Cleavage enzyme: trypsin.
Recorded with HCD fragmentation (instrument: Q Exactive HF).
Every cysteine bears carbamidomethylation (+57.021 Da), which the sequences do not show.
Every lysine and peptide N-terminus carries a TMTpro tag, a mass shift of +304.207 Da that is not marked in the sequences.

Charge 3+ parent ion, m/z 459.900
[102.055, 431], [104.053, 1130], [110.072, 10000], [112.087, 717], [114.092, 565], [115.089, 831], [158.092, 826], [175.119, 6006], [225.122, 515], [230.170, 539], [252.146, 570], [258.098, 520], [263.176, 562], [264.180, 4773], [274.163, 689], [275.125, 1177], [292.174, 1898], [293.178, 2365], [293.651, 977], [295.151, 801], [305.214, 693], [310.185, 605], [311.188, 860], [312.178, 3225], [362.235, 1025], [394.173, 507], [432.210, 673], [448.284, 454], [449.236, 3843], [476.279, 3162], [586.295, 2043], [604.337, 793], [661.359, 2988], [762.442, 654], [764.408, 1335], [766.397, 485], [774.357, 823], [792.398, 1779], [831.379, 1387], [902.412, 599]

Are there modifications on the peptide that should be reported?
None to report.

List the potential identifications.
GNAGGMHHHR
Confidence in the match: very high

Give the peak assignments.
110.072  imm. H
175.119  y1
449.236  y3
312.178  y2
476.279  b2
661.359  b5
586.295  y4
792.398  b6
831.379  y7
764.408  a6
275.125  int. HH
104.053  imm. M
362.235  b1
293.651  y4++
158.092  y1-NH3
774.357  y6
295.151  y2-NH3
604.337  b4
112.087  imm. R-NH3
305.214  cleaved tag
432.210  y3-NH3
902.412  y8
225.122  y3++
448.284  a2

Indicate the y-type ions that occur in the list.
y1, y2, y3, y4, y6, y7 and y8.